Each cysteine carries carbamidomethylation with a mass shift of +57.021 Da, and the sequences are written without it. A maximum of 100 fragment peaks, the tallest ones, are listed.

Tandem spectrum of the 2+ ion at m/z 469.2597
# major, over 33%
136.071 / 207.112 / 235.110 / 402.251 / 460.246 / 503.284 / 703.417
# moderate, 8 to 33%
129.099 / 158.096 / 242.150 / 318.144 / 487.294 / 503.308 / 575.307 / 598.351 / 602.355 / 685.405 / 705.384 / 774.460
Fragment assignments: 402.25 y4; 503.28 y5 +T; 602.36 y6 +V; 703.42 y7 +T; 774.46 y8 +A; 235.11 b2 +YA; 158.10 y1-NH3; 685.41 y7-H2O; 318.14 b3-H2O; 207.11 a2; 460.25 prec-H2O^2+
Top candidate: YATVTGVAR
Posterior probability: 99%
Formula: C41H68N12O13 | Precursor mass error: +2.1 ppm | Neutral mass: 936.505 Da | Stretches of unproven order: G6-R9

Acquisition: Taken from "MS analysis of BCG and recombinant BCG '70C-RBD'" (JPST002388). Sample details: organism: Mycobacterium bovis BCG; medium: Sauton medium; extract: SDS-PAGE gel band, in-gel trypsin digest. Proteins were proteolysed with trypsin. Measurements were performed with TripleTOF 5600 as the instrument.